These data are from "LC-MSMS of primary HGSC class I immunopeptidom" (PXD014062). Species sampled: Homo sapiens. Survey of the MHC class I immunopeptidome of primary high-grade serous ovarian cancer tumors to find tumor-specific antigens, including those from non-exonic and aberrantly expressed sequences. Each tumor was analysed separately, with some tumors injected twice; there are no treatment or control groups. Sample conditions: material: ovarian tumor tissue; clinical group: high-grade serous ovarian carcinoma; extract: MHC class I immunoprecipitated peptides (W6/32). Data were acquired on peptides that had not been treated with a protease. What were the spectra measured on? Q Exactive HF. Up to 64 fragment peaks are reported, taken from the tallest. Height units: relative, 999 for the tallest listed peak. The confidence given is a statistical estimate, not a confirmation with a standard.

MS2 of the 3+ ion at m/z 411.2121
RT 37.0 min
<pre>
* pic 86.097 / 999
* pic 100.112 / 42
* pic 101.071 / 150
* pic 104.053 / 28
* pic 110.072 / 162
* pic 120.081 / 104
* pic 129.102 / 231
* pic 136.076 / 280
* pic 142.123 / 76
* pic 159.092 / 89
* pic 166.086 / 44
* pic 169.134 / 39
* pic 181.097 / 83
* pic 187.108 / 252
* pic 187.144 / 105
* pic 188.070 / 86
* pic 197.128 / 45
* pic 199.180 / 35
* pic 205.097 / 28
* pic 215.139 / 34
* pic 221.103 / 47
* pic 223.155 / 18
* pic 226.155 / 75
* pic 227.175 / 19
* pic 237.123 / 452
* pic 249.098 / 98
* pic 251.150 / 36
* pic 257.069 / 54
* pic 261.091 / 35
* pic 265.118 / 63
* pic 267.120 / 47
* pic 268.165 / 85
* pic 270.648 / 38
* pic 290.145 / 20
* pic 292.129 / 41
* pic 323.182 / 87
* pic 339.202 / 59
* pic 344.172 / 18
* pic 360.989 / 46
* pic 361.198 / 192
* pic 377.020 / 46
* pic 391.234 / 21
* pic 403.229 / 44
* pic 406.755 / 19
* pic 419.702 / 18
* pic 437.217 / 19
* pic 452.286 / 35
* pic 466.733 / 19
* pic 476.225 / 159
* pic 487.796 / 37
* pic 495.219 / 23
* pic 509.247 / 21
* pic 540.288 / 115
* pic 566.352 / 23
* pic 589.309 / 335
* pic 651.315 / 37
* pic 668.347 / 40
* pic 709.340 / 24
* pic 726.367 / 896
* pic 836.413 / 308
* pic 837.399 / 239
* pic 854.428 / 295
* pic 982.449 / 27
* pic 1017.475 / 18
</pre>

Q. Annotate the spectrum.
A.
y(1)+ +W: 205.097
y(2)+ +R: 361.198
y(3)+ +D: 476.225
y(4)+ +I: 589.309
y(5)+ +H: 726.367
y(6)+ +Q: 854.428
y(7)++ +Y: 509.247
b(2)+ +IT: 215.139
y(2)-NH3+: 344.172
y(5)-NH3+: 709.340
y(6)-H2O+: 836.413
y(6)-NH3+: 837.399
b(2)-H2O+: 197.128
a(2)+: 187.144
internal HI-CO: 223.155
internal TY-CO: 237.123
internal HI: 251.150
internal TY: 265.118
internal YQ: 292.129
L/I immonium: 86.097
Q immonium: 101.071
H immonium: 110.072
Y immonium: 136.076
W immonium: 159.092

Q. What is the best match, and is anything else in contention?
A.
  ITYQHIDRW, 0.99

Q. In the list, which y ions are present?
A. y1, y2, y3, y4, y5, y6 and y7.

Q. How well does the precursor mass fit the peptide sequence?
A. The computed m/z is 411.2121; the error is therefore -0.1 ppm.

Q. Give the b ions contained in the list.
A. b2.